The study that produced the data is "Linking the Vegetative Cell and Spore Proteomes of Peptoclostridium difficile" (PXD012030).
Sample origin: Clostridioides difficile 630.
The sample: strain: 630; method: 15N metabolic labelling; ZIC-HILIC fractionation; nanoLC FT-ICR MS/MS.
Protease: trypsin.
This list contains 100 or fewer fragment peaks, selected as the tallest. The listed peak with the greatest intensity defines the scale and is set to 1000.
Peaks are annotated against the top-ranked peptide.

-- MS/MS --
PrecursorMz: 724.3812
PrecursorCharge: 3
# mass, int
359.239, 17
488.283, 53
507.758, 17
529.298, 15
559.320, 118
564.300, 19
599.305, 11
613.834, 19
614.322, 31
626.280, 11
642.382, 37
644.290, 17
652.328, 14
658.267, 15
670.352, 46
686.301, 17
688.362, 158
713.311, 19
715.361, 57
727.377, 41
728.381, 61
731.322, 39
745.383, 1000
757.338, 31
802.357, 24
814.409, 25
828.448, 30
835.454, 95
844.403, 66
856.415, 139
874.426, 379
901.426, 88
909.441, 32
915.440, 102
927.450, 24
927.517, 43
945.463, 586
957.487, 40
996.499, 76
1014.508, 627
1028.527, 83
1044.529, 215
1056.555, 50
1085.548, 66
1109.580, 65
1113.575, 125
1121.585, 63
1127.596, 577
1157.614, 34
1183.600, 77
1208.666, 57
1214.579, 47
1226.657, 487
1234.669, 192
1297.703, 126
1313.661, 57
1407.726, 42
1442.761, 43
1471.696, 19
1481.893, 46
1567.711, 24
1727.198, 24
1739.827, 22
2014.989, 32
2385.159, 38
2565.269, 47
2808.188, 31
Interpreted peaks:
| m/z | ion |
|---|---|
| 359.239 | y3 |
| 488.283 | y4 |
| 559.320 | y5 |
| 688.362 | y6 |
| 745.383 | y7 |
| 874.426 | y8 |
| 945.463 | y9 |
| 1044.529 | y10 |
| 1157.614 | y11 |
| 901.426 | b9 |
| 1014.508 | b10 |
| 507.758 | b10 2+ |
| 1127.596 | b11 |
| 564.300 | b11 2+ |
| 1226.657 | b12 |
| 613.834 | b12 2+ |
| 1297.703 | b13 |
| 670.352 | y6-H2O |
| 727.377 | y7-H2O |
| 856.415 | y8-H2O |
| 927.450 | y9-H2O |
| 996.499 | b10-H2O |
| 1109.580 | b11-H2O |
Top candidate: VAEGEKESAILVAEGEAEAIR - confident
Molecular formula: C92H155N25O35 | Monoisotopic mass: 2170.1117 Da | Matched intensity: 71% | Species: Clostridioides difficile | Neutral mass: 2170.122 Da | Order not shown by the fragments: V1-A9, A19-R21